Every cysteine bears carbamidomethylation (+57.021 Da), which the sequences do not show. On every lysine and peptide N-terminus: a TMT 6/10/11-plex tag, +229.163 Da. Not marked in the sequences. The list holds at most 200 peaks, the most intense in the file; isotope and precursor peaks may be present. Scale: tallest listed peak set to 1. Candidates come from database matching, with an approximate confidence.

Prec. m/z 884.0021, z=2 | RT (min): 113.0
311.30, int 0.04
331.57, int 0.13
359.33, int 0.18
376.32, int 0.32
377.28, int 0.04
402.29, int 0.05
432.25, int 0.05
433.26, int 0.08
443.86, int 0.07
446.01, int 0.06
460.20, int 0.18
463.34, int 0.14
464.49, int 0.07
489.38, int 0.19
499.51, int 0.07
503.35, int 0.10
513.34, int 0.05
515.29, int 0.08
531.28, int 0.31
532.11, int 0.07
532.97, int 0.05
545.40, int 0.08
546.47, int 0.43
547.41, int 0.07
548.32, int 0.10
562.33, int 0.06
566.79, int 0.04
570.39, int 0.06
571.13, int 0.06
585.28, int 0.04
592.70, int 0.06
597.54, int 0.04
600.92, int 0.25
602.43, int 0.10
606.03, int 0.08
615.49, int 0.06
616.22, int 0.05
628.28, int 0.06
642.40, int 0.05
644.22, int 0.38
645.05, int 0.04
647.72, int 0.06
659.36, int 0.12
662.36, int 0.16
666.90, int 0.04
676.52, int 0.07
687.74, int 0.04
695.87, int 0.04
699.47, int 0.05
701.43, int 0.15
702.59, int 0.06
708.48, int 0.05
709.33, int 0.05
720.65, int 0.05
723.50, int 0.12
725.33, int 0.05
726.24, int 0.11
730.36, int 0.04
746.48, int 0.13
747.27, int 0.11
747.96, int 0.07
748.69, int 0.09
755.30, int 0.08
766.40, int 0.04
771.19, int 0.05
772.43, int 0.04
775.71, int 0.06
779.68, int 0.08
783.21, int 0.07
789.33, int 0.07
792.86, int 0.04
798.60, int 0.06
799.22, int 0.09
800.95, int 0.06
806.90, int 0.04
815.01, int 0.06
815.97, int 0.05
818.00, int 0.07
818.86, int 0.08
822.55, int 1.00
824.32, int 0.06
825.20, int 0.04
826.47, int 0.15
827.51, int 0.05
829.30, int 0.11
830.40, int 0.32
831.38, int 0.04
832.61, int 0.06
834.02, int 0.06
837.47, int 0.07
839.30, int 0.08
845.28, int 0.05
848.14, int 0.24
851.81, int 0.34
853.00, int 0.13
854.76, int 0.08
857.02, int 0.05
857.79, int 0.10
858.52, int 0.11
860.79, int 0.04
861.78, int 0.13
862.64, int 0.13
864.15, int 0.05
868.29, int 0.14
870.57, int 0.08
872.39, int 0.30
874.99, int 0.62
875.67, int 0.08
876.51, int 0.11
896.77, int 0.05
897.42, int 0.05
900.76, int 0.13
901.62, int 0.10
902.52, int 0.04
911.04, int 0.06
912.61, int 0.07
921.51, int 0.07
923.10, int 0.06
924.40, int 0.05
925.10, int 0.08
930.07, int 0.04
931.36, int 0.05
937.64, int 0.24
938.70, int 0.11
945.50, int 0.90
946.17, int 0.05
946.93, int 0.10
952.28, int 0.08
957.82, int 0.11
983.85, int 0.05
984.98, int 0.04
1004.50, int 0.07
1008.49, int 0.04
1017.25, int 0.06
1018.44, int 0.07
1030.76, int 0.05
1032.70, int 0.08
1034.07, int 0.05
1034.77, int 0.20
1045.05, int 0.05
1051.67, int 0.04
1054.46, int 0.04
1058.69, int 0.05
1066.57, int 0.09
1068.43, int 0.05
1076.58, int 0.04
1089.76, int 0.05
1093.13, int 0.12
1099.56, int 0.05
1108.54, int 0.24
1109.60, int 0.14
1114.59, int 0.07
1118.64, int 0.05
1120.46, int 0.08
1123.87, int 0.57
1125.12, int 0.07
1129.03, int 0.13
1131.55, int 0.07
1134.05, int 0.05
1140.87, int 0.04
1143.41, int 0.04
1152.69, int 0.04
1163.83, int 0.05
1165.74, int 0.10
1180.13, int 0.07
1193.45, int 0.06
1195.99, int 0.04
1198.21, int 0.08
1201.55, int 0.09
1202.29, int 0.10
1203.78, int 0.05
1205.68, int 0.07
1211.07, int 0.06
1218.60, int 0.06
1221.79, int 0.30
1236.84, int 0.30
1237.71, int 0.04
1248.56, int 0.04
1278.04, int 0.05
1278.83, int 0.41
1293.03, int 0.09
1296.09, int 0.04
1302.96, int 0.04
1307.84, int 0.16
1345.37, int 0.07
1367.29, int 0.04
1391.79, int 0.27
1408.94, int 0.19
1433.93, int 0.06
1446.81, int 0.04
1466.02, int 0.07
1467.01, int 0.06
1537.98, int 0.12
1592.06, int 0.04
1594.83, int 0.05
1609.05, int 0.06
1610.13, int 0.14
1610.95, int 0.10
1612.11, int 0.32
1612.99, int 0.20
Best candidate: ETALGEDYLGIK (prob. 0.99)
Mods: only the fixed ones
Molecular formula: C74[13C]8H133N15[15N]2O25
Monoisotopic mass: 1765.9868 Da
Mass error: +1.6 ppm
Cleavages seen: 11 of 11
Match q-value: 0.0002
Protein match: Splicing factor YJU2 (PAPYR_2087, A0ABQ8UQS9)
Organism: Paratrimastix pyriformis
Identified fragments: b1 = 359.33, y1 = 376.32, y1 M+1 = 377.28, a2 = 432.25, b2 = 460.20, y2 = 489.38, a3 = 503.35, b3-H2O = 513.34, b3 = 531.28, b3 M+1 = 532.11, y3 = 546.47, y3 M+1 = 547.41, b4 = 644.22, b4 M+1 = 645.05, y4 = 659.36, b5 = 701.43, b5 M+1 = 702.59, y5 = 822.55, b6 = 830.40, b6 M+1 = 831.38, p-H2O^2 = 874.99, y6 = 937.64, y6 M+1 = 938.70, b7 = 945.50, y7 = 1066.57, b8 = 1108.54, b8 M+1 = 1109.60, y8 = 1123.87, b9 = 1221.79, y9 = 1236.84, y9 M+1 = 1237.71, b10 = 1278.83, y10 = 1307.84, b11 = 1391.79, y11 = 1408.94

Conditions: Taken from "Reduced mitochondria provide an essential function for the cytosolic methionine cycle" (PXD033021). The specimen is from Paratrimastix pyriformis. Sample details: material: cells; tmt channels: differential centrifugation subcellular fractions (LOPIT). The digestion used trypsin. Data were collected with CID fragmentation on Orbitrap Fusion. Fragment m/z values are accurate only to about 0.5.